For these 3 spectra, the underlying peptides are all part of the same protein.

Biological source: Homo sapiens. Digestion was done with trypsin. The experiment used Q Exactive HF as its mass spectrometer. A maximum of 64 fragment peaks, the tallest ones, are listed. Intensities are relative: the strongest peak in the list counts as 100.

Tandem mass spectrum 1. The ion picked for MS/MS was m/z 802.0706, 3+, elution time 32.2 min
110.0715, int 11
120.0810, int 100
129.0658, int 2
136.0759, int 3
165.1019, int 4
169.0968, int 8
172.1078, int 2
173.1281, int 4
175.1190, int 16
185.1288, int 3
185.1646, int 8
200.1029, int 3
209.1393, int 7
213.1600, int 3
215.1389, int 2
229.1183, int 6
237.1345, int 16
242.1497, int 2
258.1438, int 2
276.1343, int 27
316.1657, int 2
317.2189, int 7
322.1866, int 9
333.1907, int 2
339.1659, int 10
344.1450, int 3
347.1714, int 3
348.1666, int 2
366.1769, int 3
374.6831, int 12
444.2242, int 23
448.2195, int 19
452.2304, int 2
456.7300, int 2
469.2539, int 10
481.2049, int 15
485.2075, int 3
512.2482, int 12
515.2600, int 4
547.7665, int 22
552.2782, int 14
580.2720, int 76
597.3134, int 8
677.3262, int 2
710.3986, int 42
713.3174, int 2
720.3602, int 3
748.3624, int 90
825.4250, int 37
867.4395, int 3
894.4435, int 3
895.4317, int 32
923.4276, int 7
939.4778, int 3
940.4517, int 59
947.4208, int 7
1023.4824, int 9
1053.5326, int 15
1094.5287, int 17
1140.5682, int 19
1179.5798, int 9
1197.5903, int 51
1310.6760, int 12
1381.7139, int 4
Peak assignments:
175.1190	y1 +R
322.1866	y2 +F
469.2539	y3 +F
597.3134	y4 +Q
710.3986	y5 +L
825.4250	y6 +D
940.4517	y7 +N[Deamidated]
1053.5326	y8 +L
1140.5682	y9 +S
1197.5903	y10 +G
1310.6760	y11 +L
1381.7139	y12 +A
237.1345	b2 +HV
366.1769	b3 +E
481.2049	b4 +D
580.2720	b5 +V
677.3262	b6 +P
339.1659	b6++
748.3624	b7 +A
374.6831	b7++
895.4317	b8 +F
448.2195	b8++
1023.4824	b9 +Q
512.2482	b9++
1094.5287	b10 +A
547.7665	b10++
452.2304	y3-NH3
923.4276	y7-NH3
1179.5798	y10-H2O
348.1666	b3-H2O
209.1393	a2
552.2782	a5
867.4395	a8
169.0968	int PA
172.1078	int QA-CO
185.1288	int AL
200.1029	int QA
229.1183	int VE
242.1497	int LQ
258.1438	int LGS
276.1343	int FQ
316.1657	int PAF
344.1450	int VED
347.1714	int AFQ
444.2242	int PAFQ
515.2600	int PAFQA
110.0715	imm H
120.0810	imm F
Best hit: HVEDVPAFQALGSLN[Deamidated]DLQFFR (prob. 0.99)

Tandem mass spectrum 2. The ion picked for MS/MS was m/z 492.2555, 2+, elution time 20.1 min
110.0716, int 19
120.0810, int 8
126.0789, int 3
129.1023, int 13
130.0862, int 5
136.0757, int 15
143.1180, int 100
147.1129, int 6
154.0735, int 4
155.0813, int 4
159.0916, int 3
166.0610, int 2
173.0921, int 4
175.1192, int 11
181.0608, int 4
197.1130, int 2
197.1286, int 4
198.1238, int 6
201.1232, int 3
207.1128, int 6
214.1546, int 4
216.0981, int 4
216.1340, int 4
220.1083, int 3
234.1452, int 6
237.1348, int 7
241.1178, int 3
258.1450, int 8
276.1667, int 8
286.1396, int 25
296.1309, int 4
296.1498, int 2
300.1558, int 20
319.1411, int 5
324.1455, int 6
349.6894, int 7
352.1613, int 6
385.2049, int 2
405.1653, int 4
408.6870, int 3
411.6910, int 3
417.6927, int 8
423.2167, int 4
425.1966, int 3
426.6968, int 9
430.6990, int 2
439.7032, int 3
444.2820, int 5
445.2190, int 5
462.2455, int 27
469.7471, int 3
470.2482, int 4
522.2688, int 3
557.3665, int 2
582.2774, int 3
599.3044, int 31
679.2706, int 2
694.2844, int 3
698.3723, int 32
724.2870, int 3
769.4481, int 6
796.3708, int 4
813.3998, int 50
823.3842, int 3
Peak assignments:
175.1192	y1 +R
276.1667	y2 +T
462.2455	y3 +W
599.3044	y4 +H
300.1558	y4++
698.3723	y5 +V
349.6894	y5++
813.3998	y6 +D
286.1396	b2 +[Carbamidomethyl]-ID
385.2049	b3 +V
522.2688	b4 +H
445.2190	y3-NH3
582.2774	y4-NH3
796.3708	y6-NH3
143.1180	a1
258.1450	a2
237.1348	int VH
296.1498	int HW-CO
324.1455	int HW
352.1613	int DVH
423.2167	int VHW
110.0716	imm H
159.0916	imm W
Best hit: [Carbamidomethyl]-IDVHWTR (prob. 0.85)

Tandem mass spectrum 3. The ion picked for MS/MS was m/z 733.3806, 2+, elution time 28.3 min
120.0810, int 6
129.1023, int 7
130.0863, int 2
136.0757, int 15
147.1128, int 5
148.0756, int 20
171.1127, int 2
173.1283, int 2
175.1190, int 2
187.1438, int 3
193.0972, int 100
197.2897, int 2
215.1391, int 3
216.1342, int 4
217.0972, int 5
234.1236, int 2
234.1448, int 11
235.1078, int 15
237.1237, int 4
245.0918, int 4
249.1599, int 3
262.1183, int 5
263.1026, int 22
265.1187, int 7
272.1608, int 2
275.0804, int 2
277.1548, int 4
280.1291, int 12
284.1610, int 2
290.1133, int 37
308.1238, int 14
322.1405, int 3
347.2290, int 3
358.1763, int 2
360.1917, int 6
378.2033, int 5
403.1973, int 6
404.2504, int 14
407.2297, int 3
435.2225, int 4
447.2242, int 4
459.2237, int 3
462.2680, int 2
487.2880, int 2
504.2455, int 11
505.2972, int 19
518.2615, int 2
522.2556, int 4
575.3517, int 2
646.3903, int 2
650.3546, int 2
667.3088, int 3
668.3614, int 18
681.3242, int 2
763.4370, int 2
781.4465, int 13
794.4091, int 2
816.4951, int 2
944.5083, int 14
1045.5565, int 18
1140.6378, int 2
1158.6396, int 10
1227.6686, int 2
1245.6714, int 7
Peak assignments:
147.1128	y1 +K
234.1448	y2 +S
347.2290	y3 +L
404.2504	y4 +G
505.2972	y5 +T
668.3614	y6 +Y
781.4465	y7 +I
944.5083	y8 +Y
1045.5565	y9 +T
1158.6396	y10 +L
1245.6714	y11 +S
308.1238	b2 +[Carbamidomethyl]-YS
522.2556	b4 +LT
129.1023	y1-H2O
130.0863	y1-NH3
216.1342	y2-H2O
487.2880	y5-H2O
650.3546	y6-H2O
763.4370	y7-H2O
1140.6378	y10-H2O
1227.6686	y11-H2O
290.1133	b2-H2O
403.1973	b3-H2O
504.2455	b4-H2O
667.3088	b5-H2O
193.0972	a1
280.1291	a2
171.1127	int GL
187.1438	int LT-CO
215.1391	int LT
237.1237	int TY-CO
249.1599	int YI-CO
265.1187	int TY
272.1608	int TGL
277.1548	int YI
322.1405	int YTG
360.1917	int LTY-H2O
378.2033	int LTY
435.2225	int IYTG
136.0757	imm Y
Best hit: [Carbamidomethyl]-YSLTYIYTGLSK (prob. 0.85)

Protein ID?
Zinc-alpha-2-glycoprotein (AZGP1, P25311).

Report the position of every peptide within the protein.
YSLTYIYTGLSK (28-39), HVEDVPAFQALGSLNDLQFFR (40-60), IDVHWTR (235-241).

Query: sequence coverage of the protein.
They account for 40 of the protein's 298 residues (13%).